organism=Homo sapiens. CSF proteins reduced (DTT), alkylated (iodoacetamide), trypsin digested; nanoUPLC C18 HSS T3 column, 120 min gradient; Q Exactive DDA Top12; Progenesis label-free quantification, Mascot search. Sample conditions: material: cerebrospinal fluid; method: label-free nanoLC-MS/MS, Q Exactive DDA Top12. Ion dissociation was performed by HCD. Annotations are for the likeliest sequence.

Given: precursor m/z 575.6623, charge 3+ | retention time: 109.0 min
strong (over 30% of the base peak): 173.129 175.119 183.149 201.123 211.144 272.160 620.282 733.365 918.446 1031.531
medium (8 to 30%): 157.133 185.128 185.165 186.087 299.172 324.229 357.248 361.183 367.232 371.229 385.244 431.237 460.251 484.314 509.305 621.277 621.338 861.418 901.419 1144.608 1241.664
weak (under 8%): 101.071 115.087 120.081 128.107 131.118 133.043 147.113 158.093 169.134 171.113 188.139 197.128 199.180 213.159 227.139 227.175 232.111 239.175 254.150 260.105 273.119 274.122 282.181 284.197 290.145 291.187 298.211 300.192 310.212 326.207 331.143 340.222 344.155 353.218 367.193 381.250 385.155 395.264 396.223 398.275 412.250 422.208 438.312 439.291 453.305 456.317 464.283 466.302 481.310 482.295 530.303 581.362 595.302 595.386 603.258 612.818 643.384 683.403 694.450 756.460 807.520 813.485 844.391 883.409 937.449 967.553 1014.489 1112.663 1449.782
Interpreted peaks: 175.119 y1 +R; 290.145 y2 +D; 361.183 y3 +A; 460.251 y4 +V; 620.282 y5 +C(cam); 733.365 y6 +L; 861.418 y7 +Q; 918.446 y8 +G; 1031.531 y9 +L; 1144.608 y10 +L; 1241.664 y11 +P; 621.338 y11²⁺; 201.123 b2 +SL; 272.160 b3 +A; 385.244 b4 +L; 484.314 b5 +V; 581.362 b6 +P; 694.450 b7 +L; 158.093 y1-NH3; 273.119 y2-NH3; 344.155 y3-NH3; 603.258 y5-NH3; 844.391 y7-NH3; 422.208 y7-H2O²⁺; 901.419 y8-NH3; 612.818 y11-NH3²⁺; 254.150 b3-H2O; 367.232 b4-H2O; 466.302 b5-H2O; 173.129 a2; 357.248 a4; 456.317 a5; 157.133 int. LA-CO; 169.134 int. VP-CO; 171.113 int. LG; 183.149 int. PL-CO; 185.128 int. LA; 185.165 int. LV-CO; 186.087 int. GQ; 197.128 int. VP; 199.180 int. LL-CO; 211.144 int. PL; 213.159 int. LV; 227.175 int. LL; 232.111 int. C(cam)V-CO; 260.105 int. C(cam)V; 274.122 int. LC(cam); 284.197 int. ALV; 298.211 int. LAL; 299.172 int. LGQ; 310.212 int. LVP; 324.229 int. PLL; 331.143 int. C(cam)VA; 381.250 int. ALVP; 509.305 int. PLLGQ; 101.071 imm(Q); 133.043 imm(C(cam))
Match: SLALVPLLGQLC(cam)VADR - 99%
Elemental formula: C76H133N21O22S; Theoretical neutral mass: 1723.9655 Da; Matched intensity: 87%; Source protein: Peptidyl-glycine alpha-amidating monooxygenase (PAM, P19021); Protein's organism: Homo sapiens